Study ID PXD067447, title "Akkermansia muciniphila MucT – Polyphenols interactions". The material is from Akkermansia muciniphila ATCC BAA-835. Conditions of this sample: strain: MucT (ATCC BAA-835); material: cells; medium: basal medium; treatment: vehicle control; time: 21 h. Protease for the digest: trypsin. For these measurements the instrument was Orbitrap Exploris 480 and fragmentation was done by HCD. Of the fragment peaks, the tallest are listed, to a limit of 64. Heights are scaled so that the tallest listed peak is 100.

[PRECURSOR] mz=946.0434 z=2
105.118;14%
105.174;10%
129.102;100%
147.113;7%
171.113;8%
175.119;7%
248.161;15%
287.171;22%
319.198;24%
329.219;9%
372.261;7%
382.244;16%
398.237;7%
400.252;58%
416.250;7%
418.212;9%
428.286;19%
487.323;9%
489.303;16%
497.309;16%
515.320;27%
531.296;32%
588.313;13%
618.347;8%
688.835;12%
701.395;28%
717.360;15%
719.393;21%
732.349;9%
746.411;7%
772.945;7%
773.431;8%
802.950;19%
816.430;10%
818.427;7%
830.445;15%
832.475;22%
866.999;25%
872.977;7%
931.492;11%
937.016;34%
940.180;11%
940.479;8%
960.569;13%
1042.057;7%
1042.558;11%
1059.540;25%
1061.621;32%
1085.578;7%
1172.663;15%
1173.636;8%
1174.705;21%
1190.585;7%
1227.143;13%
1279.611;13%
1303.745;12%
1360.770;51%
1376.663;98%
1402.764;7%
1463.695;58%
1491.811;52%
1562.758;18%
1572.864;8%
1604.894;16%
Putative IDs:
  SAKIMGEITKITEGIATK	good
Formula: C82H147N21O27S; Theoretical neutral mass: 1890.0496 Da; Intensity explained: 58%; Bond coverage: 15 of 17; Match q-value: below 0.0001; Protein: Outer membrane chaperone Skp (OmpH) (Amuc_0405, B2UND1)
Fragment annotation:
129.102 y1-H2O
400.252 b4
1491.811 y14
1360.770 y13
1061.621 y10
531.296 b5
866.999 y16++
319.198 y3
287.171 b3
832.475 y8
719.393 y7
1174.705 y11
802.950 y15++
382.244 b4-H2O
489.303 y5
1604.894 y15
830.445 b8
248.161 y2
717.360 b7
1172.663 b11
588.313 b6
960.569 y9
1303.745 y12
931.492 b9
1042.558 b10-NH3
1572.864 b15
171.113 int(GI)
618.347 y6
147.113 y1
1402.764 b13
372.261 a4
746.411 y14++
872.977 b17++
Looks chimeric with: KSIVSPGYGWDLGELNR/2 at m/z 945.99, with y1 175.119, b3 329.219, b4 428.286, b5 515.320, y6 701.395, b11 1190.585, y11 1279.611, y12 1376.663, y13 1463.695, y14 1562.758